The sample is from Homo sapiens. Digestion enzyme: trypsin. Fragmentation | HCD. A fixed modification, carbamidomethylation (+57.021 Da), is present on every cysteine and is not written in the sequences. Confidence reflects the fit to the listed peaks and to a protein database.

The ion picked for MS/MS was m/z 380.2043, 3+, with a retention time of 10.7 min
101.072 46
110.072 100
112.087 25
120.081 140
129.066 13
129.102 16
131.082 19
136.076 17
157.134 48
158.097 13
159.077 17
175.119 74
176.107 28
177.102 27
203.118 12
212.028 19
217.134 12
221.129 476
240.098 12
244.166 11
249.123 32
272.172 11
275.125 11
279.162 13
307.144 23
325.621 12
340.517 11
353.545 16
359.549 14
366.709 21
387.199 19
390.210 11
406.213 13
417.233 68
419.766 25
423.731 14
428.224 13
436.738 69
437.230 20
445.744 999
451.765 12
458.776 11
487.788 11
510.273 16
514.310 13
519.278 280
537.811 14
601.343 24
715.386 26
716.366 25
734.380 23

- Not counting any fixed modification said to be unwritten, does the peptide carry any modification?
  The answer is no.

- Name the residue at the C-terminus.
  R = arginine.

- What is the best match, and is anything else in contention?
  {"TFGTNSSLRR": "high"}

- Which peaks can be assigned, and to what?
  112.087 imm. R-NH3
120.081 imm. F
131.082 internal GT-CO
159.077 internal GT
175.119 y1+
221.129 a2+
249.123 b2+
366.709 y6++
417.233 y7++
436.738 y8-H2O++
437.230 y8-NH3++
445.744 y8++
510.273 y9-H2O++
514.310 y4-NH3+
519.278 y9++
601.343 y5-NH3+
715.386 y6-NH3+

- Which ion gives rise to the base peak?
  The peak at m/z 445.744 comes from y8++, that is, the last 8 residues (GTNSSLRR), charge 2+.